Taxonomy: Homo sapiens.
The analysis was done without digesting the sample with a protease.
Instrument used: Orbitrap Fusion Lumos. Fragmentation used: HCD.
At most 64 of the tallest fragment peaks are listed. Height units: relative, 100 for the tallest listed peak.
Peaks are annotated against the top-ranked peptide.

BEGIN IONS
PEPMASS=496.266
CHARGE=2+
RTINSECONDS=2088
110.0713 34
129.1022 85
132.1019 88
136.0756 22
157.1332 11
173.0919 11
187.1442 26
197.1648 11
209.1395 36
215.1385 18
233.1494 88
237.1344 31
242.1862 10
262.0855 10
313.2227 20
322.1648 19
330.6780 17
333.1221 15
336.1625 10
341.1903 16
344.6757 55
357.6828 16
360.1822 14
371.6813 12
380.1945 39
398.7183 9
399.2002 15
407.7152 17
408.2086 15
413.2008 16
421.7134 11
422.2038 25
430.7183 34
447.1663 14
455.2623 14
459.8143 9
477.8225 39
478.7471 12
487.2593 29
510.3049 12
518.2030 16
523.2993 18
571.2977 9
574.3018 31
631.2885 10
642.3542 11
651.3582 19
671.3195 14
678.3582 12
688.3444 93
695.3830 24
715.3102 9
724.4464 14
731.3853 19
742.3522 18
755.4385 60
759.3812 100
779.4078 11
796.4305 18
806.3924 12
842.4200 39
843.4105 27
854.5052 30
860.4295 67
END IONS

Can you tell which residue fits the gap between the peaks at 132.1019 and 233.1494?
The match is threonine (T): gap 101.0475, residue mass 101.0477.

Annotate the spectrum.
y1 at 132.1019, y2 at 233.1494, b2 at 242.1862, b3 at 313.2227, b5 at 574.3018, b6 at 688.3444, b6²⁺ at 344.6757, b7 at 759.3812, b7²⁺ at 380.1945, b8 at 860.4295, b8²⁺ at 430.7183, y2-H2O at 215.1385, b5-CH4SO at 510.3049, b6-NH3 at 671.3195, b6-NH3²⁺ at 336.1625, b7-CH4SO at 695.3830, b7-NH3 at 742.3522, b7-NH3²⁺ at 371.6813, b8-CH4SO at 796.4305, b8-H2O at 842.4200, b8-NH3 at 843.4105, b8-H2O²⁺ at 421.7134, b8-NH3²⁺ at 422.2038, a7 at 731.3853, p-H2O²⁺ at 487.2593, AT internal at 173.0919, NM(ox) internal at 262.0855, ANM(ox) internal at 333.1221, ANM(ox)N internal at 447.1663

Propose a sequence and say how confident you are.
KLANM(ox)NATI (0.99)